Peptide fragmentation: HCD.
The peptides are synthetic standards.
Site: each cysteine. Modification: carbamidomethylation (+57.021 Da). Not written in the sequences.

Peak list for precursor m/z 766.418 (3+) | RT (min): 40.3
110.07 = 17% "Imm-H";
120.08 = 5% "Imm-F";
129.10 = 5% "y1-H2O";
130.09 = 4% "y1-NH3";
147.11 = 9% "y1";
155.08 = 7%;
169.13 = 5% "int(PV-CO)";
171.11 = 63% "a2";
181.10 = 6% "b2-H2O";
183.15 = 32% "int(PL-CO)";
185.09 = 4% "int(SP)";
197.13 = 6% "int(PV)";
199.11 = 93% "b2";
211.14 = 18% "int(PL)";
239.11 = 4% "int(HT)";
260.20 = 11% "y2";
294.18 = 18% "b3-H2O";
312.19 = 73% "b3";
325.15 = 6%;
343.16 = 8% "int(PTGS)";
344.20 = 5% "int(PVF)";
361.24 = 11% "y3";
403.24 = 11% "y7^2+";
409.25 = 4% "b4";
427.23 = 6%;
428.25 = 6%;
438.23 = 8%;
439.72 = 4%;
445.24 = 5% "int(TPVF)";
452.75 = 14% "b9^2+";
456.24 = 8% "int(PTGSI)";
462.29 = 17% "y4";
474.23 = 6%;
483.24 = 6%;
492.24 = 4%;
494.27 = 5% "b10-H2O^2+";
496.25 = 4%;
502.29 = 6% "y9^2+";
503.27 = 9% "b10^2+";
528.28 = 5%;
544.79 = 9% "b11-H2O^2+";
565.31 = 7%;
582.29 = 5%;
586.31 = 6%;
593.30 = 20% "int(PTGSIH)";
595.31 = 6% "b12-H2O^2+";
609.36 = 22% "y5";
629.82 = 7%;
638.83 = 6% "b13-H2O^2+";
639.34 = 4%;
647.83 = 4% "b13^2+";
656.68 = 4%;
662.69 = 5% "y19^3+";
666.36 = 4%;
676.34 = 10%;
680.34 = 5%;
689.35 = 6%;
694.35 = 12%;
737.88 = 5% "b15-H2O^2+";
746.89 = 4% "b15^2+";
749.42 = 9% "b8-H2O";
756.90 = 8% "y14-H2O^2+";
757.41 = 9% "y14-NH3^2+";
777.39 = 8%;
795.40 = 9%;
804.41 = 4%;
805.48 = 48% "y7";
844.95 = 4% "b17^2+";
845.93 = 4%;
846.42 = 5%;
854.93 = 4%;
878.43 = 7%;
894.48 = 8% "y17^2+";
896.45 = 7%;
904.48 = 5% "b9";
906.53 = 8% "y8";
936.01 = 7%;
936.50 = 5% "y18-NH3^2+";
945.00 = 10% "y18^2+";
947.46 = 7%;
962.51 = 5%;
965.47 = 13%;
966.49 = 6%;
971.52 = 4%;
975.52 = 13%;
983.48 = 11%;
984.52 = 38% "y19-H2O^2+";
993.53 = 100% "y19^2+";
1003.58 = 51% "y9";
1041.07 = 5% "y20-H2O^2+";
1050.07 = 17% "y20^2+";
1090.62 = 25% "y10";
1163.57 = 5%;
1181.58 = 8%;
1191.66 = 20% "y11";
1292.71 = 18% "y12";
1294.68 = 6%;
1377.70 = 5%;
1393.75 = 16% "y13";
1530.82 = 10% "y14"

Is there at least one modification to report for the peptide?
No, none to report.

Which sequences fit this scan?
  TPLPTGSIHTTTSPTPVFTTLK	very strong, 99%